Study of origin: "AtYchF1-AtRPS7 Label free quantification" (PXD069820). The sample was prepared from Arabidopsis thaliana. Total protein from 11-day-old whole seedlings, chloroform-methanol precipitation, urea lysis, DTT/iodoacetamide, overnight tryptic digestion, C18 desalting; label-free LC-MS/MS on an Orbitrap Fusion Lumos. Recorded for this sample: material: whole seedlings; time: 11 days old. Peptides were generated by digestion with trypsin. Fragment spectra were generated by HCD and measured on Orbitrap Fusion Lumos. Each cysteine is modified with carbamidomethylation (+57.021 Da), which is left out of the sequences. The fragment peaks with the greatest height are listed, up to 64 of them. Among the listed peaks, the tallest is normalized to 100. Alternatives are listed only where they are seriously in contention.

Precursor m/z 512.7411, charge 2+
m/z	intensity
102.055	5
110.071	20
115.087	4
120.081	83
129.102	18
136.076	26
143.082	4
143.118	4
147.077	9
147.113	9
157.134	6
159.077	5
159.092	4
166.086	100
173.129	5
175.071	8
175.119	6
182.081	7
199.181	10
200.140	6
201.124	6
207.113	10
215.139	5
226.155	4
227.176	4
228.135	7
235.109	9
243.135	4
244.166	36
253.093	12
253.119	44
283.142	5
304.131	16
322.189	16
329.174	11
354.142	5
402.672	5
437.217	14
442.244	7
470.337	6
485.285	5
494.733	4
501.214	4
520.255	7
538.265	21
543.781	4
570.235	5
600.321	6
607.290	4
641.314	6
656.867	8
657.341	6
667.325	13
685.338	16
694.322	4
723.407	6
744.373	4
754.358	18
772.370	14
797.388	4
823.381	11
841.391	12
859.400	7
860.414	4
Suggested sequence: ALHDTFSSF
Confidence in the match: 0.99
Mods: none
Calculated mass: 1023.4662 Da
Mass error: +1.4 ppm
Explained intensity: 59%
Species: Arabidopsis thaliana
Specificity: one end was not made by the enzyme
Fragment assignments: y(1) at 166.09; y(2) at 253.12; b(3) at 322.19; b(4) at 437.22; b(5) at 538.27; b(6) at 685.34; b(7) at 772.37; b(8) at 859.40; y(2)-H2O at 235.11; b(5)-H2O at 520.26; b(6)-H2O at 667.33; b(7)-H2O at 754.36; b(8)-H2O at 841.39; a(2) at 157.13; a(6) at 657.34; a(7) at 744.37; SS-CO internal at 147.08; SS internal at 175.07; HD internal at 253.09; HDT internal at 354.14; HDTF internal at 501.21; immonium H at 110.07; immonium F at 120.08